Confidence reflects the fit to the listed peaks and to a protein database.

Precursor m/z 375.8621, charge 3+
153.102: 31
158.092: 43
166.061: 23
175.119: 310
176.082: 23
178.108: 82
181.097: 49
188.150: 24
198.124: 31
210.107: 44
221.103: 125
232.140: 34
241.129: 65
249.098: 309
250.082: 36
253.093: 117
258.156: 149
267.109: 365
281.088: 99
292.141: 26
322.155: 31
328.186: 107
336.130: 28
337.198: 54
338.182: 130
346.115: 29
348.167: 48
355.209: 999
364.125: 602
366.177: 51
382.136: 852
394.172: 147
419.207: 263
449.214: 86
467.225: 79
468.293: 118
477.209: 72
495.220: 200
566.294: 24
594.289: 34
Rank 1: EHDLVLPM[+15.9949]R
Estimated confidence: secure
Modified residues: oxidation on M8 | Calculated mass: 1124.5648 Da | Precursor error: -0.3 ppm | Share of listed intensity explained: 82% | Backbone bonds with an ion: 7 of 8 | Organism: Mus musculus | Observed mass: 1124.564 Da
Assignments: 175.119 (y1) | 322.155 (y2) | 419.207 (y3) | 210.107 (y3²⁺) | 267.109 (b2) | 382.136 (b3) | 495.220 (b4) | 594.289 (b5) | 158.092 (y1-NH3) | 258.156 (y2-CH4SO) | 355.209 (y3-CH4SO) | 178.108 (y3-CH4SO²⁺) | 468.293 (y4-CH4SO) | 249.098 (b2-H2O) | 364.125 (b3-H2O) | 477.209 (b4-H2O) | 467.225 (b8-H2O²⁺) | 566.294 (a5) | 253.093 (int(HD)) | 328.186 (int(DLV)) | 366.177 (int(HDL))

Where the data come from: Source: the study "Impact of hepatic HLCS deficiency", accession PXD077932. Sampled organism(s): Mus musculus. Conditions of this sample: run type: fraction series; material: liver; genotype: Hlcs floxed; time: 24 h fasted; tmt mix: eGFP-injected control and iCre-injected Hlcs liver knockout; fraction: 21. The digest was prepared with trypsin. Instrument: Orbitrap Fusion Lumos, HCD.